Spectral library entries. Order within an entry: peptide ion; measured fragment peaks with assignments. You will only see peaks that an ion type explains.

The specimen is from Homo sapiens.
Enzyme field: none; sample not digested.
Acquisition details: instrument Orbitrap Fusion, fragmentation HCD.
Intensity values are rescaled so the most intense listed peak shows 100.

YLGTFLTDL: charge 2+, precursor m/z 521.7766
86.096 <100.0> imm. L/I
120.081 <18.7> imm. F
132.102 <55.4> y1
136.075 <40.7> imm. Y
215.139 <5.1> internal-LT
217.082 <12.3> internal-TD
247.129 <30.8> y2
249.160 <19.6> a2
277.155 <9.0> b2
348.177 <12.5> y3
435.224 <5.3> b4
461.261 <5.4> y4
512.774 <5.3> p-18^2+
513.278 <5.3> p-18^2+ isotope
564.284 <6.6> b5-18
582.291 <7.2> b5
677.365 <7.1> b6-18
695.377 <11.8> b6
778.413 <10.5> b7-18
796.425 <10.5> b7
911.451 <29.5> b8
Certainty: good, 95%

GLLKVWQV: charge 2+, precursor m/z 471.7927
84.044 <8.8> imm. Q-17
84.081 <24.7> imm. K-17
86.096 <100.0> imm. L/I
101.071 <14.0> imm. Q
118.086 <23.0> y1
143.118 <29.8> a2
159.092 <3.9> imm. W
171.113 <16.7> b2
229.118 <3.6> y2-17
284.197 <4.5> b3
413.253 <3.8> b7^2+
511.361 <3.7> b5
697.441 <4.5> b6
755.447 <3.2> y6-17
772.472 <4.0> y6
825.499 <3.7> b7
Certainty: good, 90%

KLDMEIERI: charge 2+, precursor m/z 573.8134
84.045 <2.3> imm. E-18
84.081 <100.0> imm. K-17
86.097 <16.8> imm. L/I
101.108 <5.7> a1
214.193 <6.0> a2
224.177 <4.4> b2-18
225.161 <3.0> b2-17
242.188 <6.2> b2
271.178 <2.6> y2-17
288.205 <3.7> y2
339.205 <3.4> b3-18
340.189 <3.0> b3-17
357.216 <15.2> b3
376.120 <5.0> internal-DME
417.249 <4.9> y3
489.205 <1.9> internal-LDME
530.334 <5.1> y4
565.305 <8.1> p-17^2+
659.378 <5.3> y5
790.419 <19.1> y6
887.433 <2.0> y7-18
905.447 <46.3> y7
1018.531 <26.3> y8
Certainty: firm, 99%

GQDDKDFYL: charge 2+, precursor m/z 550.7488
84.044 <9.8> imm. Q-17
84.081 <25.1> imm. K-17
86.096 <78.7> imm. L/I
101.071 <4.0> imm. Q
120.081 <23.0> imm. F
132.102 <60.4> y1
136.076 <100.0> imm. Y
169.061 <19.2> b2-17
186.087 <25.1> b2
244.129 <4.2> internal-DK
284.088 <3.6> b3-17
295.165 <20.1> y2
359.156 <5.8> internal-DDK
474.183 <8.7> internal-DDKD
485.201 <19.1> b8^2+
541.744 <10.2> p-18^2+
542.236 <18.1> p-17^2+
641.252 <4.2> b6-18
659.263 <8.1> b6
778.334 <3.8> a7
789.305 <4.1> b7-17
800.382 <6.7> y6
806.330 <47.2> b7
915.408 <38.9> y7
952.370 <5.0> b8-17
969.393 <57.1> b8
Certainty: firm, 99%

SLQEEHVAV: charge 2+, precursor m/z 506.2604
84.044 <10.0> imm. E-18
86.096 <32.9> imm. L/I
101.071 <16.4> imm. Q
102.055 <2.1> imm. E
110.071 <24.8> imm. H
118.086 <16.4> y1
171.113 <3.0> y2-18
173.128 <100.0> a2
189.123 <9.3> y2
201.123 <27.5> b2
209.140 <3.5> internal-HV-28
237.134 <4.3> internal-HV
240.098 <2.7> internal-QE-18
249.099 <2.7> internal-EH-18
258.108 <3.4> internal-QE
267.109 <5.8> internal-EH
329.182 <4.8> b3
366.177 <4.5> internal-EHV
369.141 <3.1> internal-QEE-18
378.141 <3.6> internal-EEH-18
387.151 <2.3> internal-QEE
396.152 <7.8> internal-EEH
397.196 <7.2> y7-18^2+
406.201 <19.6> y7^2+
425.252 <3.1> y4
447.720 <16.8> b8^2+
495.220 <4.7> internal-EEHV
497.256 <2.6> p-18^2+
497.748 <5.4> p-17^2+
524.210 <5.6> internal-QEEH
554.294 <4.3> y5
683.336 <17.6> y6
724.326 <3.7> b6
793.384 <7.2> y7-18
794.369 <9.8> y7-17
811.394 <34.8> y7
823.395 <9.6> b7
894.431 <12.2> b8
Certainty: firm, 99%